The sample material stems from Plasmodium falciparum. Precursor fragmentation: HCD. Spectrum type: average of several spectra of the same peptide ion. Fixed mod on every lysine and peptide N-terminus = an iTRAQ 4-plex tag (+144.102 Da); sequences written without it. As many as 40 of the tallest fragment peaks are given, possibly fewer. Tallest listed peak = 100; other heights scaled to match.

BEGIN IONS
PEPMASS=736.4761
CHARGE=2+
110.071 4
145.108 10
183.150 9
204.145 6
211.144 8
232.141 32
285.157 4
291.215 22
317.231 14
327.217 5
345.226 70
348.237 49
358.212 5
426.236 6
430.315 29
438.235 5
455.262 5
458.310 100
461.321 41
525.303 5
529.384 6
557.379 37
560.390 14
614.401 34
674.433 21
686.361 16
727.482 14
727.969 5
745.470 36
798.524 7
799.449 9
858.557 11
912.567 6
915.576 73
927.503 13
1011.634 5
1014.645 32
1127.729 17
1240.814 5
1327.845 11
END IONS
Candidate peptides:
  SILVGIANVLGK | 0.99
Molecular formula: C62[13C]6H122N16[15N]2O17; Cleavages seen: 11 of 11; Order not shown by the fragments: none
Peak labels: 458.310 b_3; 915.576 y_8; 345.226 b_2; 348.237 y_2; 461.321 y_3; 557.379 b_4; 745.470 y_6; 614.401 b_5; 1014.645 y_9; 232.141 b_1; 430.315 a_3; 291.215 y_1; 674.433 y_5; 1127.729 y_10; 317.231 a_2; 727.482 b_6; 560.390 y_4; 858.557 y_7; 145.108 whole tag; 798.524 b_7; 912.567 b_8; 204.145 a_1; 529.384 a_4; 1240.814 y_11; 1011.634 b_9; 727.969 precursor-NH3(2+); 327.217 b_2-H2O; 285.157 internal ANV